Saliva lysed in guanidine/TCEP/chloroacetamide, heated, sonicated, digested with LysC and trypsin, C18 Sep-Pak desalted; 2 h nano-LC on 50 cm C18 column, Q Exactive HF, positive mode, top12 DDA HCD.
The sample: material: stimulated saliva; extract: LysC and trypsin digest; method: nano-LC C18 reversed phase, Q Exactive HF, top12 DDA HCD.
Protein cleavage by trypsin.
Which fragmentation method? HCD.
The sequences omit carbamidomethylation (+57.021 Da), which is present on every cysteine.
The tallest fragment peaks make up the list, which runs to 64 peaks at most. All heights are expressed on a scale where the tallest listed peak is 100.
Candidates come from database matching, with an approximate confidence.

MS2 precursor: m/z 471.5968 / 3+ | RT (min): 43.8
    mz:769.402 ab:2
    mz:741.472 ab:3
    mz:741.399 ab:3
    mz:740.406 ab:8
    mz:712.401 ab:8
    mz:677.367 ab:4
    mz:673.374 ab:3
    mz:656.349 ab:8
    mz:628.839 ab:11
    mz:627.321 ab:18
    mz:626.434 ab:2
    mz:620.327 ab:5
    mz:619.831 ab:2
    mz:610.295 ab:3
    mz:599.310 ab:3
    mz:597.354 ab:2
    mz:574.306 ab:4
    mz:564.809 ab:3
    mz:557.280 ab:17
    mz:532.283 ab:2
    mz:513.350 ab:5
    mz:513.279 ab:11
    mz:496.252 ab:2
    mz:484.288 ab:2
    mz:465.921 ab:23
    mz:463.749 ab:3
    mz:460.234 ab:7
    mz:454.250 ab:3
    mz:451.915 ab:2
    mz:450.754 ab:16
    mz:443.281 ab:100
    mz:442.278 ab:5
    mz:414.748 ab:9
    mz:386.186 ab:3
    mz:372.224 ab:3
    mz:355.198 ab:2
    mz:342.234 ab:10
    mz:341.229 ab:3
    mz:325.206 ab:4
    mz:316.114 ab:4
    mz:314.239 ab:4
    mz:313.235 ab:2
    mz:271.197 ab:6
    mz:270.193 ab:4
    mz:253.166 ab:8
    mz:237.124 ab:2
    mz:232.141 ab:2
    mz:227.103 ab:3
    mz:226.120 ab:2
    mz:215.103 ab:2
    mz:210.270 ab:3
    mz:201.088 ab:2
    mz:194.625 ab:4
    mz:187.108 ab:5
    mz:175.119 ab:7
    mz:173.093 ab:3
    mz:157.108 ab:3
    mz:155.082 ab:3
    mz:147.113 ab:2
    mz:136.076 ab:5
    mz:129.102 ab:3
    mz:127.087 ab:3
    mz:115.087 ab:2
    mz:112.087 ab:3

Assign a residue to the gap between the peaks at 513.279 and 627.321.
The two peaks differ by 114.042; this matches asparagine (N), residue mass 114.043.

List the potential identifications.
RQLDNIVGERGR (99%)

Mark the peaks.
| m/z | ion |
|---|---|
| 175.119 | y1 |
| 232.141 | y2 |
| 194.625 | y3++ |
| 574.306 | y5 |
| 673.374 | y6 |
| 450.754 | y8++ |
| 564.809 | y10++ |
| 628.839 | y11++ |
| 513.279 | b4 |
| 627.321 | b5 |
| 740.406 | b6 |
| 619.831 | b11++ |
| 157.108 | y1-H2O |
| 557.280 | y5-NH3 |
| 656.349 | y6-NH3 |
| 620.327 | y11-NH3++ |
| 496.252 | b4-NH3 |
| 610.295 | b5-NH3 |
| 465.921 | precursor-NH3+++ |
| 112.087 | imm R-NH3 |

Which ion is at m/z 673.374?
The peak at m/z 673.374 is the ion y6, which here means the last 6 residues (VGERGR), charge 1+.

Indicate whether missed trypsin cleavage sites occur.
2; cleavage was missed after R1 and R10.